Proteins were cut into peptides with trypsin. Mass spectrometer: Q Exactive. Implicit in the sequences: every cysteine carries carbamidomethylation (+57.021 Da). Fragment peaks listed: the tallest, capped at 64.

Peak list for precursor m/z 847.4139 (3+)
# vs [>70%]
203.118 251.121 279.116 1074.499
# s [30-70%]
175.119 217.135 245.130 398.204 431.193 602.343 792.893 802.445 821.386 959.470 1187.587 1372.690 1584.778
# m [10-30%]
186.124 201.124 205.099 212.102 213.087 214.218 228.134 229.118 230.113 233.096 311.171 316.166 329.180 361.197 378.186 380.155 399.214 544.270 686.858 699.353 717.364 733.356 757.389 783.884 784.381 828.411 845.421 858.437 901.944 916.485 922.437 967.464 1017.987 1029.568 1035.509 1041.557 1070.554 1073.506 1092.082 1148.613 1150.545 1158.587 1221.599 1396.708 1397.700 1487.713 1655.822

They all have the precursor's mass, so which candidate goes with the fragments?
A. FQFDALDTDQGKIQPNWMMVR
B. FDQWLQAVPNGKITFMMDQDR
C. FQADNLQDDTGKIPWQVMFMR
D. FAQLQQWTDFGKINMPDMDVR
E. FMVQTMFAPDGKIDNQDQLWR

Best fit: E
Number of matched b and y ions: 2 for A, 1 for B, 1 for C, 1 for D and 20 for E.

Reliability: 0.90
What each peak is:
y1+: 175.119
GK internal: 186.124
ID-CO internal: 201.124
TM-CO internal: 205.099
QT-H2O internal: 212.102
PD internal: 213.087
VQ internal: 228.134
ID internal: 229.118
QT internal: 230.113
TM internal: 233.096
a2+: 251.121
b2+: 279.116
VQT-H2O internal: 311.171
FAP internal: 316.166
VQT internal: 329.180
y2+: 361.197
b3+: 378.186
PDGK internal: 398.204
FAPD internal: 431.193
y4+: 602.343
y11++: 686.858
y5-H2O+: 699.353
y5+: 717.364
y13-H2O++: 783.884
y13-NH3++: 784.381
y13++: 792.893
y14++: 828.411
y6+: 845.421
y15++: 901.944
y7+: 959.470
y16++: 967.464
y17++: 1017.987
y18-NH3++: 1073.506
y8+: 1074.499
y9+: 1187.587
y11+: 1372.690
y12+: 1487.713
y13+: 1584.778
y14+: 1655.822